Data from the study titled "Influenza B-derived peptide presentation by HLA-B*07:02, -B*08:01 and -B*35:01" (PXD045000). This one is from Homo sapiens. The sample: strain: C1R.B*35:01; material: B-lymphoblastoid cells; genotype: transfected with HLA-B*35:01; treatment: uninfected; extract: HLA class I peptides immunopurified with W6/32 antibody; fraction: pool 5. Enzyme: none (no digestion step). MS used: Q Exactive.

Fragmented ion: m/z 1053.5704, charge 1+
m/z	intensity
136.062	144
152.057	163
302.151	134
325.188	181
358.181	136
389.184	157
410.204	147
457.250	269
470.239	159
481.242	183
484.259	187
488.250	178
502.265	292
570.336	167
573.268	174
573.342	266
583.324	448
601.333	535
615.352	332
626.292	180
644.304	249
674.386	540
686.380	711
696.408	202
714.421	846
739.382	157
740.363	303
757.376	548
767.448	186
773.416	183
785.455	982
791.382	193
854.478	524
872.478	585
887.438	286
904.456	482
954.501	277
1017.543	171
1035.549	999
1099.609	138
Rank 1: VPFGSILASY
ID confidence: 99%
Molecular formula: C51H76N10O14
Protein match: Magnesium transporter NIPA1 (NIPA1, Q7RTP0)
Residues: 103-112
Taxon: Homo sapiens
Observed mass: 1052.563 Da
Order not fixed by the main ion series: P2-S5
What each peak is: 954.501 y9 | 488.250 b5 | 601.333 b6 | 714.421 b7 | 785.455 b8 | 872.478 b9 | 470.239 b5-H2O | 583.324 b6-H2O | 696.408 b7-H2O | 767.448 b8-H2O | 854.478 b9-H2O | 573.342 a6 | 1035.549 parent-H2O | 302.151 internal-PFG | 389.184 internal-PFGS | 502.265 internal-PFGSI | 615.352 internal-PFGSIL